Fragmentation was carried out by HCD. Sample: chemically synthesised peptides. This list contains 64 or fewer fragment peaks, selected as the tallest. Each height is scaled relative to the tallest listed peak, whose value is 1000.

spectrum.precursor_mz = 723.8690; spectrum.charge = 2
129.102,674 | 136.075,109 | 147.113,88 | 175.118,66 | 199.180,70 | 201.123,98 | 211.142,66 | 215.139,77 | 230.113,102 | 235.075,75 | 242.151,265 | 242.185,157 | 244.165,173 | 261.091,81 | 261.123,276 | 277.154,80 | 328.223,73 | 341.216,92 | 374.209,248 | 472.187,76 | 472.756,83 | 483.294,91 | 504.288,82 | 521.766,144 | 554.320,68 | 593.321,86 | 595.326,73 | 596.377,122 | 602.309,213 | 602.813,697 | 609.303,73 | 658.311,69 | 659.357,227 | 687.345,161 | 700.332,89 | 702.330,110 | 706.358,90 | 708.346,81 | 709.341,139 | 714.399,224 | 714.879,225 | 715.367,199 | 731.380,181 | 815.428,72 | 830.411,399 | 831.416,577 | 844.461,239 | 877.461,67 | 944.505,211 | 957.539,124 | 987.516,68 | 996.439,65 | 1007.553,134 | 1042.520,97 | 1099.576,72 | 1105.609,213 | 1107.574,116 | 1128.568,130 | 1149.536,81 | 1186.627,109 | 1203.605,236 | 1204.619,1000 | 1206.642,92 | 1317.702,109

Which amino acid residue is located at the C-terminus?
Lysine, i.e. K.

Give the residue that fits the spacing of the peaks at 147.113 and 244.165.
Peak-to-peak difference 97.052; matches proline (P), residue mass 97.053.

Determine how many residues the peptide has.
Length: 12 residues.

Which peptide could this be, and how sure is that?
* EMTQLILNEMPK | 99%

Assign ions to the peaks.
129.102 is y1-H2O; 147.113 is y1; 244.165 is y2; 261.091 is b2; 472.187 is b4-H2O; 659.357 is y11(2+); 714.879 is parent-H2O(2+); 715.367 is parent-NH3(2+); 731.380 is y6; 844.461 is y7; 957.539 is y8; 1186.627 is y10; 1317.702 is y11

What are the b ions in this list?
b2.

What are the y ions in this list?
y1, y2, y6, y7, y8, y10 and y11.

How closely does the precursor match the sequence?
A theoretical m/z of 723.8702 puts the error at -1.6 ppm.

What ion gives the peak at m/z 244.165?
The signal at m/z 244.165 is annotated y2: the last 2 residues (PK), charge 1+.